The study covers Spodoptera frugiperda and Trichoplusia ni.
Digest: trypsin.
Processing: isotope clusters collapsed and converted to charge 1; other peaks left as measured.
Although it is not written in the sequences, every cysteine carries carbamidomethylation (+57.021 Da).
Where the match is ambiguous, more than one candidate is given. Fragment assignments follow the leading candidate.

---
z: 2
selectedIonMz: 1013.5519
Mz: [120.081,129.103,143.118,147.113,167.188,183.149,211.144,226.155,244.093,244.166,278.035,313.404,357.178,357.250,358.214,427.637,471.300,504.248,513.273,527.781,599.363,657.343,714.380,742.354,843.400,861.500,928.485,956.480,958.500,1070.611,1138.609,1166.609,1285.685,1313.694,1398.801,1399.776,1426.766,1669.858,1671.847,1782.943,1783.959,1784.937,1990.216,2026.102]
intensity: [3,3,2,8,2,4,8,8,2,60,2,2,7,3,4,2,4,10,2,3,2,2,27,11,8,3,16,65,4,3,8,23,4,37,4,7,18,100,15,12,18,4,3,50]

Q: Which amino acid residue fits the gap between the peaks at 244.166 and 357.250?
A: The spacing comes out at 113.084. That corresponds to leucine or isoleucine (L/I), residue mass 113.084.

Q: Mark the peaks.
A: 120.081 -> imm(F), 129.103 -> y1-18, 143.118 -> a2, 147.113 -> y1, 183.149 -> int(IP-28), 211.144 -> int(IP), 226.155 -> y2-18, 244.093 -> int(QD), 244.166 -> y2, 357.178 -> b4, 357.250 -> y3, 358.214 -> int(PIF), 471.300 -> int(IPIF), 504.248 -> int(FLQD), 657.343 -> b13^2+, 714.380 -> int(PIFLQD), 742.354 -> b8, 843.400 -> b9, 928.485 -> y17^2+, 956.480 -> b10, 1070.611 -> y9, 1166.609 -> b12, 1285.685 -> a13, 1313.694 -> b13, 1399.776 -> y12, 1426.766 -> b14, 1669.858 -> b16, 1782.943 -> b17, 1783.959 -> b17 M+1, 1784.937 -> y16, 2026.102 -> p

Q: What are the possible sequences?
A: AVADGRGDTIPIFLQDIPK
Chance of being right: 0.98

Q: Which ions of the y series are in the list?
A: y1, y2, y3, y9, y12, y16 and y17.

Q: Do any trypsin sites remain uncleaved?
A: 1 found, after R6.